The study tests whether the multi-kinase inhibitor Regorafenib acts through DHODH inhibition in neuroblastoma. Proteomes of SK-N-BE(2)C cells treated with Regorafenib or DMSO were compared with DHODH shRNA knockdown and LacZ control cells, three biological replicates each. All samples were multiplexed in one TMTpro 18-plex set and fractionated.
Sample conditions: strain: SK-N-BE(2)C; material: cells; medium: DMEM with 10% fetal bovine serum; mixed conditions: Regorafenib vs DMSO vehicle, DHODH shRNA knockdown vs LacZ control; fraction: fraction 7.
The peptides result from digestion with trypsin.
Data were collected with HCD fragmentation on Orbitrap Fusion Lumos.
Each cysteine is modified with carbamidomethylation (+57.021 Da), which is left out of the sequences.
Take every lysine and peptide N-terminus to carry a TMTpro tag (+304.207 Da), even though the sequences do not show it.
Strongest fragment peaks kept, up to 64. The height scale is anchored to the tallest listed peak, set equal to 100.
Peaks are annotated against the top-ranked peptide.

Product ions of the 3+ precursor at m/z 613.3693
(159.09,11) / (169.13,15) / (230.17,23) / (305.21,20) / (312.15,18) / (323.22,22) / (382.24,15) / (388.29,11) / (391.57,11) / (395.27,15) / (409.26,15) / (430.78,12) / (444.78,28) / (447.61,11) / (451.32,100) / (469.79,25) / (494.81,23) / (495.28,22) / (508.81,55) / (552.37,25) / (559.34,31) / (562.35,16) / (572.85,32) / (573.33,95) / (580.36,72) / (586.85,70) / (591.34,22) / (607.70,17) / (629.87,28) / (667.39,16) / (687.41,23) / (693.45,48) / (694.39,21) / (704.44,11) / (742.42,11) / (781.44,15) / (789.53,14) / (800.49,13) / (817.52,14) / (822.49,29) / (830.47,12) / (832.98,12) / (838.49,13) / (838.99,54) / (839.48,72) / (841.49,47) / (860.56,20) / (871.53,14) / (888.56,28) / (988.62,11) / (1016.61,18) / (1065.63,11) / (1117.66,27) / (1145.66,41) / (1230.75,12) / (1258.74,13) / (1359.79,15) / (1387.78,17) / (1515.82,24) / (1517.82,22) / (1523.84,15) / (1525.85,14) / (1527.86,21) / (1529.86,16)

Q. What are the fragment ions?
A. y1 at 451.32, y2 at 580.36, y3 at 693.45, y4 at 822.49, b4 at 704.44, b5 at 817.52, b5(2+) at 409.26, b6 at 888.56, b6(2+) at 444.78, b7 at 1016.61, b7(2+) at 508.81, b8 at 1145.66, b8(2+) at 573.33, b9 at 1258.74, b9(2+) at 629.87, b10 at 1387.78, b10(2+) at 694.39, y2-H2O at 562.35, y10-H2O at 1359.79, b4-NH3 at 687.41, b5-NH3 at 800.49, b6-NH3 at 871.53, a5 at 789.53, a6 at 860.56, a7 at 988.62, a8 at 1117.66, a9 at 1230.75, prec-NH3(3+) at 607.70, tag ion at 305.21

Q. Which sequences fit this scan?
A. RAATLAQELEK, probability 0.99

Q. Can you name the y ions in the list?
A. y1, y2, y3 and y4.